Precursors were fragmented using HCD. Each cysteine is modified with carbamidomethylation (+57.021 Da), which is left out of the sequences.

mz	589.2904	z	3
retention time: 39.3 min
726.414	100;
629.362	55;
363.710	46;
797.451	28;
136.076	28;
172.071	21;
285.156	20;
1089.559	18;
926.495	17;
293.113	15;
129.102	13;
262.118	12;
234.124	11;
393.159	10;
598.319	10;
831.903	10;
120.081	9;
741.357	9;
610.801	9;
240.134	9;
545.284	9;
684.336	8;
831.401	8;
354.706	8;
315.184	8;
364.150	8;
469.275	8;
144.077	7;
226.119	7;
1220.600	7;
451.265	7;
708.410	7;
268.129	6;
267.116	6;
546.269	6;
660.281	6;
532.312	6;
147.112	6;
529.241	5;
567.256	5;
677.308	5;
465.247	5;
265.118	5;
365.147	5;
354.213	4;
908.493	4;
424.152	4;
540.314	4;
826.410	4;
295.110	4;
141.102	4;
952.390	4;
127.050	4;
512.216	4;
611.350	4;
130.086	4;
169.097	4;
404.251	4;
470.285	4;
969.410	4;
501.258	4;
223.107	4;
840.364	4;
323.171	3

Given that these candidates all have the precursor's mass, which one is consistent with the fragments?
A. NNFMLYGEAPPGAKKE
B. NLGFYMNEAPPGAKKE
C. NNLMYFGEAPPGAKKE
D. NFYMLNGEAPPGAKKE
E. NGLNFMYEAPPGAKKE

NGLNFMYEAPPGAKKE, candidate E.

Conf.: secure
Annotated peaks:
y7	726.414
y6	629.362
y7++	363.710
y8	797.451
immonium Y	136.076
b2	172.071
b3	285.156
y10	1089.559
y9	926.495
internal YE	293.113
internal NF	262.118
internal NF-CO	234.124
internal NFM	393.159
immonium F	120.081
y13++	741.357
y11++	610.801
y10++	545.284
y12++	684.336
y7-H2O++	354.706
y6++	315.184
internal YEA	364.150
a2	144.077
internal PGA	226.119
y11	1220.600
internal PPGAK	451.265
y7-H2O	708.410
b3-NH3	268.129
internal MY-CO	267.116
b5	546.269
b6-NH3	660.281
y5	532.312
b5-NH3	529.241
b6	677.308
internal YE-CO	265.118
internal PGAK	354.213
internal MYE	424.152
y15++	826.410
internal MY	295.110
internal AP-CO	141.102
b8-NH3	952.390
y6-H2O	611.350
internal AP	169.097
y3	404.251
b8	969.410
b7	840.364
internal APPG	323.171